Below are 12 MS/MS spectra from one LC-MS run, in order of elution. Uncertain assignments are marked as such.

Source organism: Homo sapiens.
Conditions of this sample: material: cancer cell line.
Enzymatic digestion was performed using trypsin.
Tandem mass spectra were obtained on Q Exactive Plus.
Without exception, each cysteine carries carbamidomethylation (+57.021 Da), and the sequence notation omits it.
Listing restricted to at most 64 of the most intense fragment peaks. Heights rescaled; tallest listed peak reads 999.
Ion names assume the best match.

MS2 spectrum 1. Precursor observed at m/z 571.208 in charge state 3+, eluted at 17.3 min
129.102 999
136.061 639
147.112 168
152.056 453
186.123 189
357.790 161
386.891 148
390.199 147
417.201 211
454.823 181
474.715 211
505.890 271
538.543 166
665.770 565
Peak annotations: y1-H2O = 129.10, y1 = 147.11, b2 = 186.12, y3 = 390.20, y7++ = 417.20, y8++ = 474.72, p-H3PO4+++ = 538.54
Assignment: GKS(ph)DS(ph)EDGEKENEK
Probability: 0.90
Modifications: phosphorylation on S3 and phosphorylation on S5 | Calculated monoisotopic mass: 1710.6023 Da | Matched intensity: 46% | Observed mass: 1710.602 Da

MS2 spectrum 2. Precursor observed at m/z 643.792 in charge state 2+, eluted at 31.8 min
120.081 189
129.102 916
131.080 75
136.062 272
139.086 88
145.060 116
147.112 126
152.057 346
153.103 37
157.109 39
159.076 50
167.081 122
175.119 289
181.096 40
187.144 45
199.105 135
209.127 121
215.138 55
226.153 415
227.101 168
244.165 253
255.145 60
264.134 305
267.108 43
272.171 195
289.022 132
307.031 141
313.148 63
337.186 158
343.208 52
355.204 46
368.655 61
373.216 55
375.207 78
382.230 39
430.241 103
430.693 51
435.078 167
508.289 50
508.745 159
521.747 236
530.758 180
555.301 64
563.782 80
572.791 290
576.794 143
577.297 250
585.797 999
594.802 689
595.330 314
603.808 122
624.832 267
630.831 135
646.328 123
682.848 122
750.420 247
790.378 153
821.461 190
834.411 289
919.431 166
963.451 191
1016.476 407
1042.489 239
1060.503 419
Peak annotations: F immonium = 120.08, y1-H2O = 157.11, y1 = 175.12, b2-NH3 = 209.13, b2 = 226.15, y2-NH3 = 255.15, y2 = 272.17, b3-H2O = 337.19, y3 = 343.21, y4 = 430.24, y10-H3PO4++ = 530.76, p-H3PO4++ = 594.80, y6-H3PO4 = 646.33, y8-H3PO4 = 834.41, y9-H3PO4 = 963.45, y10-H3PO4 = 1060.50
Assignment: KPESTS(ph)FSAPR
Probability: 0.80
Could also be: KPES(ph)TSFSAPR, 0.05; KPEST(ph)SFSAPR, 0.05
The peaks do not settle the modification site.
Observed mass: 1285.569 Da

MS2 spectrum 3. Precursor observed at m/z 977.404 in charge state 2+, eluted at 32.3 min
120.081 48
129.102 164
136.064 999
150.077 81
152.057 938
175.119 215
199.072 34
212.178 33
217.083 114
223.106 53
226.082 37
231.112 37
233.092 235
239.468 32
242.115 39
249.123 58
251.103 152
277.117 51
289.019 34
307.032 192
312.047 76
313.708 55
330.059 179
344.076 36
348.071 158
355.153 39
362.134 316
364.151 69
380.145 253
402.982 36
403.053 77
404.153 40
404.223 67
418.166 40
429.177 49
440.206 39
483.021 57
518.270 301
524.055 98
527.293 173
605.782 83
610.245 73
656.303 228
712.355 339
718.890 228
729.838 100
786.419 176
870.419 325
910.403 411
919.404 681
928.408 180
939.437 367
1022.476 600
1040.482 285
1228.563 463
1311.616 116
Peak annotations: F immonium = 120.08, y1 = 175.12, a2 = 223.11, b2-H2O = 233.09, b2 = 251.10, b3-H2O = 362.13, int SEF = 364.15, b3 = 380.15, y3 = 404.22, y4 = 518.27, b5-H2O = 610.25, y6 = 712.36, y8 = 870.42, p-H3PO4++ = 928.41, y9-H3PO4 = 939.44, y10-H3PO4 = 1040.48, y12-H3PO4 = 1228.56
Assignment: YSEFTSTTS(ph)GTGHNQTR
Probability: 0.95
Modifications: phosphorylation on S9 | Calculated monoisotopic mass: 1952.7902 Da | Matched intensity: 36% | Observed mass: 1952.793 Da

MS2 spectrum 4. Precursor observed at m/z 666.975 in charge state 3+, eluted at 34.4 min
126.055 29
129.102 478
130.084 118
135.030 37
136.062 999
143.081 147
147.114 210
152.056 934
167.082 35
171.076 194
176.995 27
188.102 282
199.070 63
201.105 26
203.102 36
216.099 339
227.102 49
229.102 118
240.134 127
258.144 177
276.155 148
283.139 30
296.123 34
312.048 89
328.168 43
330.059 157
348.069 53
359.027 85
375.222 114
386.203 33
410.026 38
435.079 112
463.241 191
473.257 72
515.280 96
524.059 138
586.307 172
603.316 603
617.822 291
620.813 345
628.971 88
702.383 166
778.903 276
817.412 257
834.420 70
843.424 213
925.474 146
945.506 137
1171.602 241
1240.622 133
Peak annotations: y1-H2O = 129.10, y1-NH3 = 130.08, y1 = 147.11, a2 = 188.10, b2-NH3 = 199.07, int PM-CO = 201.11, b2 = 216.10, int PE = 227.10, int PM = 229.10, y2-H2O = 258.14, y2 = 276.16, int VPM = 328.17, y3 = 375.22, y8++ = 473.26, y10++ = 586.31, y5 = 603.32, y11-H3PO4++ = 620.81, y6 = 702.38, y14-H3PO4++ = 778.90, y7 = 817.41, y15-H3PO4++ = 843.42, y8 = 945.51, y10 = 1171.60, y11-H3PO4 = 1240.62
Assignment: NTETSKS(ph)PEKDVPMVEK
Probability: 0.98
Modifications: phosphorylation on S7 | Calculated monoisotopic mass: 1997.9017 Da | Matched intensity: 53% | Observed mass: 1997.903 Da

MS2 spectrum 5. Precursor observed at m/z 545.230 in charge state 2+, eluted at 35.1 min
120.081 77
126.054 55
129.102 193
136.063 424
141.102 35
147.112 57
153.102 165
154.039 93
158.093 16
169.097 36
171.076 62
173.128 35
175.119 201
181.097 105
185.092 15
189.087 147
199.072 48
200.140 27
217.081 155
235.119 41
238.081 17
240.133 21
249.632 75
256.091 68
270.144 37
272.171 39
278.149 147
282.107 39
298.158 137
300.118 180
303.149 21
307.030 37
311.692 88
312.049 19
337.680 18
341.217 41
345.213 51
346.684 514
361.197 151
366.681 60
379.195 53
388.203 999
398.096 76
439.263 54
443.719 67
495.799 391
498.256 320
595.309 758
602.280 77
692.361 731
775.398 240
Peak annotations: y1-NH3 = 158.09, y1 = 175.12, a2 = 189.09, b2-H2O = 199.07, b2 = 217.08, int PH = 235.12, y4++ = 298.16, b3-H3PO4 = 300.12, y5++ = 346.68, y2 = 361.20, y6-H3PO4++ = 388.20, b3 = 398.10, y3 = 498.26, y4 = 595.31, y5 = 692.36, y6-H3PO4 = 775.40
Assignment: SET(ph)PPHWR
Probability: 0.99
Modifications: phosphorylation on T3 | Calculated monoisotopic mass: 1088.4441 Da | Matched intensity: 63% | Observed mass: 1088.445 Da

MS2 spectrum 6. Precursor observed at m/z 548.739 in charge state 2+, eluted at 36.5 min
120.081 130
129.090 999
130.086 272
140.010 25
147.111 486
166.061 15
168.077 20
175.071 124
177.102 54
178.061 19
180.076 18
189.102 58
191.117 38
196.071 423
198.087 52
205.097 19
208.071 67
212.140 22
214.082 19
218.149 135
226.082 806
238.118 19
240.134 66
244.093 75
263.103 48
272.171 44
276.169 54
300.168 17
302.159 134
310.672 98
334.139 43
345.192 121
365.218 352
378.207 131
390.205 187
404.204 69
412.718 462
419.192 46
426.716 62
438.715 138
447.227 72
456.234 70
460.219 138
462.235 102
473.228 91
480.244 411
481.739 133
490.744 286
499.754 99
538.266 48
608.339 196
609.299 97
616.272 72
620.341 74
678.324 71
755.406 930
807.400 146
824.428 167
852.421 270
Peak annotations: F immonium = 120.08, y1-NH3 = 130.09, y1 = 147.11, b2 = 175.07, y2 = 218.15, b3-H3PO4 = 244.09, int DF = 263.10, int FK = 276.17, int DFA = 334.14, y3 = 365.22, y6++ = 378.21, y7-H3PO4++ = 412.72, y8-H3PO4++ = 456.23, y4-H2O = 462.24, y4 = 480.24, p-H3PO4++ = 499.75, int FKDF = 538.27, y5 = 608.34, y6 = 755.41, y7-H3PO4 = 824.43
Assignment: SSS(ph)FKDFAK
Probability: 0.99
Modifications: phosphorylation on S3 | Calculated monoisotopic mass: 1095.4638 Da | Matched intensity: 46% | Observed mass: 1095.463 Da

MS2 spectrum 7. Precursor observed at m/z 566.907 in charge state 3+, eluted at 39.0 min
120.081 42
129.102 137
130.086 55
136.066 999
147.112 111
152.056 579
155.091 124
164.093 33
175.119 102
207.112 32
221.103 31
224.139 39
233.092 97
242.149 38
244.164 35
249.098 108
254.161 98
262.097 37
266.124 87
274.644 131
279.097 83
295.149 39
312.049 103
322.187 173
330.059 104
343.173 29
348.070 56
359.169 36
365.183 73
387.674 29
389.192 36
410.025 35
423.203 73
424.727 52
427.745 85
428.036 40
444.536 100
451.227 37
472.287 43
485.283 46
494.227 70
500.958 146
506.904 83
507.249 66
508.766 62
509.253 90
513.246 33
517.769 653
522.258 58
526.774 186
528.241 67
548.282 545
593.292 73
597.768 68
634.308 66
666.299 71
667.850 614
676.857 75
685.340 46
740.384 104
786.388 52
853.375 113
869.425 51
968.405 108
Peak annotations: F immonium = 120.08, y1 = 175.12, y4++ = 274.64, y2 = 322.19, y5++ = 343.17, y10+++ = 444.54, y3 = 451.23, y4 = 548.28, y9++ = 597.77, y10++ = 666.30, y5 = 685.34, y6 = 786.39, y7-CH4SO = 869.43
Assignment: S(ph)SIHNFM(ox)THPEFR
Probability: 0.55
Could also be: SS(ph)IHNFM(ox)THPEFR, 0.40
The peaks do not settle the modification site.
Observed mass: 1697.699 Da

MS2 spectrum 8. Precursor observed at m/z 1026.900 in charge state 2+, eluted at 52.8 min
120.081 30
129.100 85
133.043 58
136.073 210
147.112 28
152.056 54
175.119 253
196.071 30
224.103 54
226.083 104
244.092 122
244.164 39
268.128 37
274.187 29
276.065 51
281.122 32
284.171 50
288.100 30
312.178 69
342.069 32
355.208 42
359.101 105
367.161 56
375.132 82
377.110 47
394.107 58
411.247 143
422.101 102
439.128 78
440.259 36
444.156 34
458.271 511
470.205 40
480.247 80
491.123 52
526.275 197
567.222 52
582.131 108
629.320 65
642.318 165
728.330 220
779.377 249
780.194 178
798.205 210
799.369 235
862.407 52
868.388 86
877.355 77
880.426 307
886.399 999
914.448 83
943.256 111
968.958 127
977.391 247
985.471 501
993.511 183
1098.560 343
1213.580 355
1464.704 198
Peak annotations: y1 = 175.12, b3-H3PO4 = 244.09, y2 = 312.18, b3 = 342.07, b4-H3PO4 = 375.13, y3 = 411.25, y4 = 526.28, y6 = 728.33, y7 = 799.37, y8-H2O = 868.39, y8 = 886.40, y9 = 985.47, y10 = 1098.56, y11 = 1213.58
Assignment: SSS(ph)MS(ph)SIDLVSASDDVHR
Probability: 0.30
Could also be: SS(ph)SMS(ph)SIDLVSASDDVHR, 0.20; SSS(ph)MSS(ph)IDLVSASDDVHR, 0.15; S(ph)SSMS(ph)SIDLVSASDDVHR, 0.15
The peaks do not settle the modification site.
Observed mass: 2051.785 Da

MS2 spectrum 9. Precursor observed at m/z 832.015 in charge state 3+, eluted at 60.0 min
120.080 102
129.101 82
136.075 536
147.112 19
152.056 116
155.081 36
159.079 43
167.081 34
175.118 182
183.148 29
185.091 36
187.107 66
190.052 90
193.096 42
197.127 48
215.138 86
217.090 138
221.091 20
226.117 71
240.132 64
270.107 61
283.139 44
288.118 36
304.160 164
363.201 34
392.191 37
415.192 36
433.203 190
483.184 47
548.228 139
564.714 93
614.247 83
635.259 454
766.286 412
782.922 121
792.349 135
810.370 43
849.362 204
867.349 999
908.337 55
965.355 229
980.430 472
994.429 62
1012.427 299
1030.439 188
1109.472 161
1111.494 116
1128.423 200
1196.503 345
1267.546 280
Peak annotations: Y immonium = 136.08, y1 = 175.12, a2 = 185.09, int GY-CO = 193.10, int IT-H2O = 197.13, int IT = 215.14, int GY = 221.09, int ASE-H2O = 270.11, int ASE = 288.12, y2 = 304.16, y3-H2O = 415.19, y3 = 433.20, b9++ = 483.18, y4 = 548.23, b10++ = 564.71, b11++ = 614.25, y5 = 635.26, y7 = 867.35, b8 = 908.34, b9 = 965.36, y8 = 980.43, b10-H3PO4 = 1030.44, y9 = 1109.47, b10 = 1128.42, y10 = 1196.50, y11 = 1267.55
Assignment: (pyro)-QTS(ph)KGEDVGYVASEITMSDEER
Probability: 0.60
Could also be: (pyro)-QT(ph)SKGEDVGYVASEITMSDEER, 0.40
The peaks do not settle the modification site.
Observed mass: 2493.023 Da

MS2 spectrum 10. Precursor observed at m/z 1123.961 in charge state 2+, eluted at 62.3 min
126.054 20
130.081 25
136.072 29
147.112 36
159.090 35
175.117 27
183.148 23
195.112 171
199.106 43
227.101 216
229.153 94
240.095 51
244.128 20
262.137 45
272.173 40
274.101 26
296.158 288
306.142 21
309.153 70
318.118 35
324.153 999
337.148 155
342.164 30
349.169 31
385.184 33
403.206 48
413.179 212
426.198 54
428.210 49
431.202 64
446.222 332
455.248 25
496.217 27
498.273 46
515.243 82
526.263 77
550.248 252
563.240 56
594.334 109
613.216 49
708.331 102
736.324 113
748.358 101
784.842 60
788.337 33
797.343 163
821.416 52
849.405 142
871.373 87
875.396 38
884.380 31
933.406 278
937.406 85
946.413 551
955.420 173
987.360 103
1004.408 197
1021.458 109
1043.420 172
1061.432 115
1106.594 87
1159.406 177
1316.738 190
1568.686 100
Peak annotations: y1 = 147.11, W immonium = 159.09, b2 = 240.10, y2-H2O = 244.13, y2 = 262.14, int GES = 274.10, int PPE-H2O = 306.14, a3 = 309.15, int PPE = 324.15, b3 = 337.15, y3 = 349.17, int PEW = 413.18, y4-H2O = 428.21, y4 = 446.22, y5-H3PO4 = 515.24, int PEWI = 526.26, int PPEPE = 550.25, b5 = 563.24, y5 = 613.22, int PPEPEW = 736.32, y18-H3PO4++ = 955.42, y9 = 987.36, y18++ = 1004.41, y11-H3PO4 = 1061.43, y11 = 1159.41
Assignment: (pyro)-QQPPEPEWIGDGESTS(ph)PSDK
Probability: 0.98
Modifications: cyclisation to pyroglutamate on the N-terminus and phosphorylation on S16 | Calculated monoisotopic mass: 2245.9053 Da | Matched intensity: 48% | Observed mass: 2245.907 Da

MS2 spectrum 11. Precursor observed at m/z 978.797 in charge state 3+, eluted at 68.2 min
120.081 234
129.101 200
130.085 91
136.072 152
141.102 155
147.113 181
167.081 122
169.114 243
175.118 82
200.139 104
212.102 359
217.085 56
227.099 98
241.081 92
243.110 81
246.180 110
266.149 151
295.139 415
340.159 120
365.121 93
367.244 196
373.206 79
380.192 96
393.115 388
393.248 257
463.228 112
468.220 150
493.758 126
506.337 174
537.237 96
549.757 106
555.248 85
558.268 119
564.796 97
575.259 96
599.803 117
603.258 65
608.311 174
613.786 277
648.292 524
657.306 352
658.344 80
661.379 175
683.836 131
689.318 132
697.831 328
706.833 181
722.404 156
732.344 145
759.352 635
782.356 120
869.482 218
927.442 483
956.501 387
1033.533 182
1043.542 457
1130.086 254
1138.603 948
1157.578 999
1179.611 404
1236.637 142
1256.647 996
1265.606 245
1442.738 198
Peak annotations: F immonium = 120.08, y1-H2O = 129.10, y1-NH3 = 130.09, y1 = 147.11, int PN = 212.10, int NQ = 243.11, y2 = 246.18, b3-H3PO4 = 266.15, int PNQ = 340.16, int PLR = 367.24, b4-H3PO4 = 380.19, int PNT(ph) = 393.12, y3 = 393.25, int PNQQ = 468.22, y4 = 506.34, int PNQQS = 555.25, b12-H3PO4++ = 697.83, y6 = 722.40, int PNT(ph)PLR = 759.35, y7 = 869.48, b8-H3PO4 = 927.44, y8 = 956.50, y18++ = 1033.53, y9 = 1043.54, y20-NH3++ = 1130.09, y20++ = 1138.60, y10 = 1157.58, y11 = 1256.65, y13 = 1442.74
Assignment: S(ph)VPNT(ph)PLRPNQQSVVNSSFSELFVK
Probability: 0.98
Modifications: phosphorylation on S1 and phosphorylation on T5 | Calculated monoisotopic mass: 2933.3726 Da | Matched intensity: 61% | Observed mass: 2933.369 Da

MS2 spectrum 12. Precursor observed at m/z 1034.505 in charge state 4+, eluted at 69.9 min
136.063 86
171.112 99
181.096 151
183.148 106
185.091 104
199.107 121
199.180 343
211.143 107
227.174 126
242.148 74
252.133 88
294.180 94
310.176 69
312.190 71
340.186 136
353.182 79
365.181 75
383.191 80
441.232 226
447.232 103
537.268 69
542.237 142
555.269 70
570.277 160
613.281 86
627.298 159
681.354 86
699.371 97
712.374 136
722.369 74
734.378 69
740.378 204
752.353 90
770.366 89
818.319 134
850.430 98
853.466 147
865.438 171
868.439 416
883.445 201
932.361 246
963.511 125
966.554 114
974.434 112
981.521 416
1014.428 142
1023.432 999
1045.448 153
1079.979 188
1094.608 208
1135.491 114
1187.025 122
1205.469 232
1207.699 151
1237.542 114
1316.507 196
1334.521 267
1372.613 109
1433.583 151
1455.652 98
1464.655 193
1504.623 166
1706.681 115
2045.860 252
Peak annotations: int GL = 171.11, int PT-H2O = 181.10, int IP-CO = 183.15, int PS = 185.09, int PT = 199.11, a2 = 199.18, int IP = 211.14, b2 = 227.17, int LQ = 242.15, int IPT-H2O = 294.18, y2 = 310.18, int IPT = 312.19, int PLE = 340.19, int PSPT = 383.19, int PTLE = 441.23, y3 = 447.23, int PTLEE = 570.28, int PLESDA = 613.28, int PTLEEG = 627.30, y5 = 818.32, b8 = 853.47, y6 = 932.36, b9 = 966.55, y16-H2O++ = 1014.43, y16++ = 1023.43, y7 = 1045.45, y17++ = 1079.98, b10 = 1094.61, y18-NH3++ = 1135.49, y8 = 1205.47, b11 = 1207.70, y9-H2O = 1316.51, y9 = 1334.52, y23++ = 1372.61, y10 = 1433.58, y25-H2O++ = 1455.65, y25++ = 1464.66, y11 = 1504.62, y13 = 1706.68, y16 = 2045.86
Assignment: IIPTLEEGLQLPSPTATSQLPLESDAVECLNY(ph)QHYK
Probability: 0.98
Modifications: phosphorylation on Y32 | Calculated monoisotopic mass: 4133.9908 Da | Matched intensity: 68% | Observed mass: 4133.991 Da